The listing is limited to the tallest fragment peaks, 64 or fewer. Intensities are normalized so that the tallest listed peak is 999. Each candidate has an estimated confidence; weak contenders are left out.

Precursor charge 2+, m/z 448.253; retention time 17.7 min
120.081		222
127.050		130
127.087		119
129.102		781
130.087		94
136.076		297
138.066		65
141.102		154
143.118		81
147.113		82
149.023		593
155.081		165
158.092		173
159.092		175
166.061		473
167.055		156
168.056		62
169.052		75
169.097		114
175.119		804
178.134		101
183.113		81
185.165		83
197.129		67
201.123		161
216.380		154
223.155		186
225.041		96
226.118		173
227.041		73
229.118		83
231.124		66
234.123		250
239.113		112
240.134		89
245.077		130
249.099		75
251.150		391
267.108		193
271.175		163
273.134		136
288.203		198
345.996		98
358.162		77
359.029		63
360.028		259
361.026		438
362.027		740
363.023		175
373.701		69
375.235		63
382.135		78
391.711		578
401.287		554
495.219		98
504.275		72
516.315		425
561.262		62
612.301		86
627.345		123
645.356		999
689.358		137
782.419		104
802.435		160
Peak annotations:
ion	m/z
y1 +R	175.119
y2 +L	288.203
y3 +I	401.287
y4 +D	516.315
y5 +E	645.356
y6 +H	782.419
y6^2+	391.711
b2 +IH	251.150
b4 +ED	495.219
y1-NH3	158.092
y2-NH3	271.175
y5-H2O	627.345
a2	223.155
EDI internal	358.162
HED internal	382.135
Sequence: IHEDILR
Confidence in the match: 99%
Molecular formula: C39H66N12O12 | Matched intensity: 37% | Bond coverage: 6 of 6 | Precursor neutral mass: 894.491 Da

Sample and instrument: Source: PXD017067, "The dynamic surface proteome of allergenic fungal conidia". Recorded for this sample: organism: Alternaria alternata; material: resting conidia. Digestion of the proteins employed trypsin. Tandem mass spectra were obtained on Q Exactive.